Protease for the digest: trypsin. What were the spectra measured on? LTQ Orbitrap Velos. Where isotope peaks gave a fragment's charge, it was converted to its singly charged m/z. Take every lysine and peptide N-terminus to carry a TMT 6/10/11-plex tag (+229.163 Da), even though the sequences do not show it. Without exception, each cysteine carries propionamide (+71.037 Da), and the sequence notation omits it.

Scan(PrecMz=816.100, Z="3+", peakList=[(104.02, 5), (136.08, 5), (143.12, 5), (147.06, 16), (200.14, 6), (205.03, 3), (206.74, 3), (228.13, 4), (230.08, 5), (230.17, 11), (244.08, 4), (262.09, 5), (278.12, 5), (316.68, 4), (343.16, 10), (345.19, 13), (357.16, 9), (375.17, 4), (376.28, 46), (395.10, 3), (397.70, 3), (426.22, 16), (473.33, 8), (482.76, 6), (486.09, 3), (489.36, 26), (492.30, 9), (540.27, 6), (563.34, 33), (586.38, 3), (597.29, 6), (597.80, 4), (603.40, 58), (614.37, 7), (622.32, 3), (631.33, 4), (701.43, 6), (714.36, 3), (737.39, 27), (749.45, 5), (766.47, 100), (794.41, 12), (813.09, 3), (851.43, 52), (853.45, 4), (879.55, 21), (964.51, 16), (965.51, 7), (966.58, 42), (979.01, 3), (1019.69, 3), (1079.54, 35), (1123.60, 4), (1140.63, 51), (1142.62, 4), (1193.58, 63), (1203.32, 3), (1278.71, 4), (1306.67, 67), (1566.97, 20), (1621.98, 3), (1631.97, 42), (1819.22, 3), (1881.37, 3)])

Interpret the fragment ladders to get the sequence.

Precursor m/z = 816.100, charge = 3+, neutral mass = 2445.278 Da.

y-ion series, C-terminus onward, starting at 19.018 (water plus a proton):
y1 376.28: +357.26 = K(+229.16)
y2 489.36: +113.08 = L/I
y3 603.40: +114.04 = N
y4 766.47: +163.07 = Y
y5 879.55: +113.08 = L/I
y6 966.58: +87.03 = S
y7 1140.63: +174.05 = C(+71.04)
Remainder from the last y ion to MH+: 1305.66 = a gap, left open

b series, read from the N-terminus, beginning at a proton (1.007):
b2 492.30: +491.29 = a gap that may be V + Y, after taking off the terminal +229.16 (this step gives no order)
b3 563.34: +71.04 = A
b4 737.39: +174.05 = C(+71.04)
b5 794.41: +57.02 = G
b6 851.43: +57.02 = G
b7 964.51: +113.08 = L/I
b8 1079.54: +115.03 = D
b9 1193.58: +114.04 = N
b10 1306.67: +113.09 = L/I

Putting the steps together: [491.29]ACGGLDNLCSLYNLK. This is not a full sequence. Leu and Ile weigh the same, so both are written L.

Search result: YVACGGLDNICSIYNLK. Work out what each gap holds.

491.29 Da is [TMT6plex]-YV, whose residues add up to 491.295.
Calculated mass 2445.280 Da; observed 2445.278 Da.

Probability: 0.99
What each peak is: 766.47 y4, 1306.67 b10, 1193.58 b9, 603.40 y3, 851.43 b6, 1140.63 y7, 376.28 y1, 966.58 y6, 1079.54 b8, 563.34 b3, 737.39 b4, 489.36 y2, 879.55 y5, 964.51 b7, 794.41 b5, 230.17 tag ion, 343.16 int. LDN, 492.30 b2, 357.16 int. ICS-H2O, 200.14 int. NI-CO, 749.45 y4-NH3, 136.08 imm. Y, 262.09 int. CS, 278.12 int. YN, 230.08 int. DN, 375.17 int. ICS, 244.08 int. CS-H2O, 228.13 int. NI, 1123.60 y7-NH3, 586.38 y3-NH3